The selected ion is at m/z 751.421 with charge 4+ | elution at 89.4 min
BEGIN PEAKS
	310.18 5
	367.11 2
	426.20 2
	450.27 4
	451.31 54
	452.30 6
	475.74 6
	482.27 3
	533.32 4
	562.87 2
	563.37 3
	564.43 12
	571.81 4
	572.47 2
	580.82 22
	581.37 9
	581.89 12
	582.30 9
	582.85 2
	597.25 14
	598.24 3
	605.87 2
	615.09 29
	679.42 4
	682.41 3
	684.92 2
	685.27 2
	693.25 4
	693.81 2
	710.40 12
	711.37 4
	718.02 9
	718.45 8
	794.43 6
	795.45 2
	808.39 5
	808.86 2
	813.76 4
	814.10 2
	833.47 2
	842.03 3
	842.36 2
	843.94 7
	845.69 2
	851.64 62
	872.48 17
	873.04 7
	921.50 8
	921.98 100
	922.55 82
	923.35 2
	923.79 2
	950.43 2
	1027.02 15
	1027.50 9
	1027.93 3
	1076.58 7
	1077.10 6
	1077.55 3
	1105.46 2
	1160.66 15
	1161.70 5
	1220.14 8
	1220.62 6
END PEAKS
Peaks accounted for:
451.31,y1
452.30,y1 isotope
564.43,y2
580.82,y8 2+
679.42,y3
794.43,y4
795.45,y4 isotope
833.47,y5-H2O
843.94,b9 2+
851.64,y5
872.48,b10 2+
921.98,b11 2+
1027.02,b13 2+
1076.58,b14 2+
1160.66,y8
1161.70,y8 isotope
1220.14,b17 2+
Proposed peptide: (+304.21)-EWADK(+304.21)FTEAGVPIVGDDIK(+304.21) [0.99]
Mods: a TMTpro tag on the N-terminus, a TMTpro tag on K5 and a TMTpro tag on K19 | Formula: C119[13C]21H219N25[15N]6O40 | Calculated mass: 3001.6582 Da | Explained intensity: 52% | Bonds covered: 9 of 18 | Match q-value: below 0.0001 | Measured neutral mass: 3001.655 Da | Residues whose order the peaks leave open: E1-A9, P12-I13

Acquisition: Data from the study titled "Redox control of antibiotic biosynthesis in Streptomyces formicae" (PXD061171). Taxon: Streptomyces formicae. The protease used was trypsin. Recorded with CID fragmentation (instrument: Orbitrap Eclipse). The fragment scans are low resolution (about ±0.5 m/z).